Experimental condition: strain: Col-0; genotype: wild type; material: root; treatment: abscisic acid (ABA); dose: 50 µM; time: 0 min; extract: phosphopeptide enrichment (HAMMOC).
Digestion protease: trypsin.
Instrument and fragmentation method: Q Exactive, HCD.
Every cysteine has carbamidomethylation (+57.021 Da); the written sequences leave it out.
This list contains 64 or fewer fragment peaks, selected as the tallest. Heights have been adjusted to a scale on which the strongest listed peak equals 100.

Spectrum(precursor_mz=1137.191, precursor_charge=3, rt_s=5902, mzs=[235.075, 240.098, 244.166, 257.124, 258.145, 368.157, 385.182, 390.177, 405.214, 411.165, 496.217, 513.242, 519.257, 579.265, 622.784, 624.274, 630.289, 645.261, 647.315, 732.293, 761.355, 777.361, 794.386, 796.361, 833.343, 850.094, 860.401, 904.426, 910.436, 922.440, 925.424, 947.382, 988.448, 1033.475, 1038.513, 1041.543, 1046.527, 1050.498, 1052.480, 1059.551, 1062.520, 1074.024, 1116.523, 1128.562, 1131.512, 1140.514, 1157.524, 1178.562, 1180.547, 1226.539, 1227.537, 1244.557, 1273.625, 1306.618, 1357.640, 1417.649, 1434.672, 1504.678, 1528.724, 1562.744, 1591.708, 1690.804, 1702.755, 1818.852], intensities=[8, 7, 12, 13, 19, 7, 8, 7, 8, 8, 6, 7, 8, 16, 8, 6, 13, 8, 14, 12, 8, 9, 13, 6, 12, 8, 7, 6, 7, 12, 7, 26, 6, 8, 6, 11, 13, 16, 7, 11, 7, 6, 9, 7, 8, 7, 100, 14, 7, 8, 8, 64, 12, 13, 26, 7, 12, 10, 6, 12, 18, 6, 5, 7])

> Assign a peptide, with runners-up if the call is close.
SAVFNQFQQQQQQQQSM[Oxidation]LSPINTSFSS[Phospho]PK [secure]

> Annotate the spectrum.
{"1157.52": "y10", "1244.56": "y11", "947.38": "y8", "1357.64": "y12", "258.15": "b3", "1591.71": "y14", "579.27": "y10++", "1050.50": "b9", "1178.56": "b10", "647.32": "b6", "794.39": "b7", "257.12": "internal QQ", "1306.62": "b11", "630.29": "b6-NH3", "922.44": "b8", "244.17": "y2", "1434.67": "b12", "1562.74": "b13", "732.29": "y6", "833.34": "y7", "1059.55": "y10-H3PO4", "1504.68": "y13", "777.36": "b7-NH3", "622.78": "y11++", "1033.48": "b9-NH3", "411.17": "y3", "385.18": "internal QQQ", "1227.54": "y11-NH3", "1131.51": "parent-NH3+++", "1226.54": "y11-H2O", "645.26": "y5", "405.21": "b4", "519.26": "b5", "235.08": "internal SM[Oxidation]", "390.18": "internal FNQ", "1818.85": "b15", "513.24": "internal QQQQ", "1180.55": "y20++", "1140.51": "y10-NH3", "1417.65": "b12-NH3", "1052.48": "y18++", "904.43": "b8-H2O", "988.45": "y17++", "1690.80": "b14", "796.36": "y14++", "1702.76": "y15-NH3"}